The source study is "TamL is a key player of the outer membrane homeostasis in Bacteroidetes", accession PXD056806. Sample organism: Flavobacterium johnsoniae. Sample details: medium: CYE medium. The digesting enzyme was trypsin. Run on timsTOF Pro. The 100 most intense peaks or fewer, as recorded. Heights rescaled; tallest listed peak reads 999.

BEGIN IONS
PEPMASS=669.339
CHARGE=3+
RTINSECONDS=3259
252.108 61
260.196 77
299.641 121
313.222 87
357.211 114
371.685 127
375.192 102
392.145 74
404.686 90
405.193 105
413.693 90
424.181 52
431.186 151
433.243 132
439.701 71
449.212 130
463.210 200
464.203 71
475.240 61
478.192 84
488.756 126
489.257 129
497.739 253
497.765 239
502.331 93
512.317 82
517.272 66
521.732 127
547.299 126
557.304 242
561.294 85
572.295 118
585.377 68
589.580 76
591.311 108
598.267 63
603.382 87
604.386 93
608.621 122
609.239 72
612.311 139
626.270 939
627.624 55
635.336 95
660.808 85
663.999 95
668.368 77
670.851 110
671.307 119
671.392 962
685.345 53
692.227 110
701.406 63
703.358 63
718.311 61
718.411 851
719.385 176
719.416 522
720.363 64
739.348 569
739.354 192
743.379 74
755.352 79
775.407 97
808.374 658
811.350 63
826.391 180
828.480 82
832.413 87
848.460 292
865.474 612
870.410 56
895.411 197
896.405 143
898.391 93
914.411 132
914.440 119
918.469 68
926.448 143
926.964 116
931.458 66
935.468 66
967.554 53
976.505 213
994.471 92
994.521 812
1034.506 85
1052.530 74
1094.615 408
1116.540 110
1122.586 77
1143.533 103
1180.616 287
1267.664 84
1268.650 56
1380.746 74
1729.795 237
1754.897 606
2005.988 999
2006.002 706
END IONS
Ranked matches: {"HNPNYLSSVEFDTNKLK": "99%"}
Modified residues: none
Formula: C89H136N24O29
Matched intensity: 53%
Cleavages seen: 12 of 16
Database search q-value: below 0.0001
Precursor neutral mass: 2004.995 Da
Residues whose order the peaks leave open: H1-N2, P3-N4, N14-K15, L16-K17
Fragment matches: 260.20 (y2) | 502.33 (y4) | 603.38 (y5) | 718.41 (y6) | 865.47 (y7) | 433.24 (y7^2) | 994.52 (y8) | 497.77 (y8^2) | 547.30 (y9^2) | 1180.62 (y10) | 1267.66 (y11) | 1380.75 (y12) | 1754.90 (y15) | 252.11 (b2) | 463.21 (b4) | 626.27 (b5) | 739.35 (b6) | 826.39 (b7) | 413.69 (b7^2) | 585.38 (y5-H2O) | 848.46 (y7-NH3) | 976.51 (y8-H2O) | 488.76 (y8-H2O^2) | 489.26 (y8-NH3^2) | 926.45 (y16-NH3^2) | 609.24 (b5-NH3) | 808.37 (b7-H2O) | 404.69 (b7-H2O^2) | 895.41 (b8-H2O) | 994.47 (b9-H2O) | 497.74 (b9-H2O^2) | 1729.80 (b15-NH3) | 2006.00 (precursor) | 392.15 (internal-EFD) | 478.19 (internal-FDTN) | 719.42 (y6 isotope)